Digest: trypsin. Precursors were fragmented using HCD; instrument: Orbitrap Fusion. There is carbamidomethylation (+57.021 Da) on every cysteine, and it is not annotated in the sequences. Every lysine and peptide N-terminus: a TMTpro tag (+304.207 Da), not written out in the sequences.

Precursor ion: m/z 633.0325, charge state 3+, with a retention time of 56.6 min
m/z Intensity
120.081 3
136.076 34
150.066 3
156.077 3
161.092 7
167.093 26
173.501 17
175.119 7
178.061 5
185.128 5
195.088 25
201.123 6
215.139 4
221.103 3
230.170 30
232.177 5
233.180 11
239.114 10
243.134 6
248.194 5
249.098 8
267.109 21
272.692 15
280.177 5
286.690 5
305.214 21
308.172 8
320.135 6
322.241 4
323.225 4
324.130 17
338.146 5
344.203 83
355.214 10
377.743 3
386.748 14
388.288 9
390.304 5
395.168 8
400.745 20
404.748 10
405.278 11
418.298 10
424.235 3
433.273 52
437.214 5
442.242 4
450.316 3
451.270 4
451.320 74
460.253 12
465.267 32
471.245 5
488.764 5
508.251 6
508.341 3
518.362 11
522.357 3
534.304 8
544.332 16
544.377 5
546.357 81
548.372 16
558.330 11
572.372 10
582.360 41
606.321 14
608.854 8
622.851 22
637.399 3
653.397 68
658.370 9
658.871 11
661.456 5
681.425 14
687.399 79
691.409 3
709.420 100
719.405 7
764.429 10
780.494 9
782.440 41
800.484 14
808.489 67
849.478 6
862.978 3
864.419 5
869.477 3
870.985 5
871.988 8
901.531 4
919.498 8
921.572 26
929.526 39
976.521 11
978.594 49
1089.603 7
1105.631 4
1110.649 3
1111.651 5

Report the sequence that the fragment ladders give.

Precursor m/z = 633.0325, charge = 3+, neutral mass = 1896.076 Da.

y series, read from the C-terminus, starting from water plus a proton (19.018):
y1 451.320: +432.302 = K(+304.21)
y2 582.360: +131.040 = M
y3 653.397: +71.037 = A
y4 782.440: +129.043 = E
y5 919.498: +137.058 = H
y6 976.521: +57.023 = G
y7 1089.603: +113.082 = L/I
The whole peptide (MH+) lies 807.48 above the last y ion, matching a gap that this step does not resolve

The b ladder begins at 1.007 (a proton) and is read from the N-terminus:
b1 433.273: +432.266 = Q with the terminal +304.21
b2 546.357: +113.084 = L/I
b3 709.420: +163.063 = Y
b4 808.489: +99.069 = V
b5 921.572: +113.083 = L/I
b6 978.594: +57.022 = G

Assigned peptide QLYVLGHEAMK, theoretical mass 1896.079 Da. The ladders do not distinguish L from I.

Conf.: very high
Assigned peaks: 136.076 [imm(Y)], 167.093 [internal GH-28], 195.088 [internal GH], 239.114 [internal HE-28], 249.098 [internal HE-18], 267.109 [internal HE], 305.214 [whole tag], 308.172 [internal LGH], 320.135 [internal HEA-18], 324.130 [internal GHE], 338.146 [internal HEA], 395.168 [internal GHEA], 405.278 [a1], 433.273 [b1], 437.214 [internal LGHE], 451.320 [y1], 460.253 [y5^2], 488.764 [y6^2], 518.362 [a2], 546.357 [b2], 558.330 [b7^2], 582.360 [y2], 622.851 [b8^2], 653.397 [y3], 658.370 [b9^2], 658.871 [b9^2+i], 681.425 [a3], 691.409 [b3-18], 709.420 [b3], 764.429 [y4-18], 780.494 [a4], 782.440 [y4], 808.489 [b4], 919.498 [y5], 921.572 [b5], 976.521 [y6], 978.594 [b6], 1089.603 [y7]